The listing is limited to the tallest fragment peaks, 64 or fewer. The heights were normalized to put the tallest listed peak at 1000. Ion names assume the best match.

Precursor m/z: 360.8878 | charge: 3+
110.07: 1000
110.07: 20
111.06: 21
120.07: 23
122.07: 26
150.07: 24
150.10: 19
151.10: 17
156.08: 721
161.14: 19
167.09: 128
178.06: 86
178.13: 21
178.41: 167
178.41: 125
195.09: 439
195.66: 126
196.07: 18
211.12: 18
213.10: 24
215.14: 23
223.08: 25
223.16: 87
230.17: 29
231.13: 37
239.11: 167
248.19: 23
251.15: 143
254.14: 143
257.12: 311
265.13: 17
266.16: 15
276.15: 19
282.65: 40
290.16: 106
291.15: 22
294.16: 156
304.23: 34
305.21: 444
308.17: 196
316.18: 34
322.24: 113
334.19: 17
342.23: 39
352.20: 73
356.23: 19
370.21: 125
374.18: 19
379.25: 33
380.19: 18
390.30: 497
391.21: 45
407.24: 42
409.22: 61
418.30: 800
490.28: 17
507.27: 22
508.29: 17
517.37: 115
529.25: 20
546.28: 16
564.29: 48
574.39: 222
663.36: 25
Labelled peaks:
* 156.08 = y1
* 257.12 = y2
* 370.21 = y3
* 507.27 = y4
* 254.14 = y4++
* 564.29 = y5
* 282.65 = y5++
* 663.36 = y6
* 418.30 = b1
* 517.37 = b2
* 574.39 = b3
* 356.23 = b4++
* 239.11 = y2-H2O
* 352.20 = y3-H2O
* 546.28 = y5-H2O
* 390.30 = a1
* 167.09 = int GH-CO
* 195.09 = int GH
* 215.14 = int LT
* 223.16 = int HL-CO
* 251.15 = int HL
* 294.16 = int VGH
* 308.17 = int GHL
* 407.24 = int VGHL
* 409.22 = int GHLT
* 110.07 = imm H
* 305.21 = intact tag
Rank 1: [TMTpro]-IVGHLTH
Conf.: 0.95
PTMs: a TMTpro tag on the N-terminus
Chemical formula: C43[13C]7H82N12[15N]2O12
Calculated monoisotopic mass: 1079.6412 Da
Matched intensity: 81%
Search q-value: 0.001
Observed mass: 1079.642 Da

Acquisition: Sample: Homo sapiens. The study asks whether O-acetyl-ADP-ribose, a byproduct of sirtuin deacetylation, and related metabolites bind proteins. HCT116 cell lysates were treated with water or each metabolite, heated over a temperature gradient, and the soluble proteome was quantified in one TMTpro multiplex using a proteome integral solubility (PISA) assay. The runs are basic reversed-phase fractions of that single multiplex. Sample details: strain: HCT116; material: cell lysate; extract: soluble fraction after 48-58 °C heat gradient; multiplexed treatments: water control, O-acetyl-ADP-ribose, ADP-ribose, nicotinamide, NAD, AMP (1 mM each). The enzyme used for digestion was trypsin. Spectra were acquired by HCD fragmentation; the instrument was Orbitrap Fusion Lumos.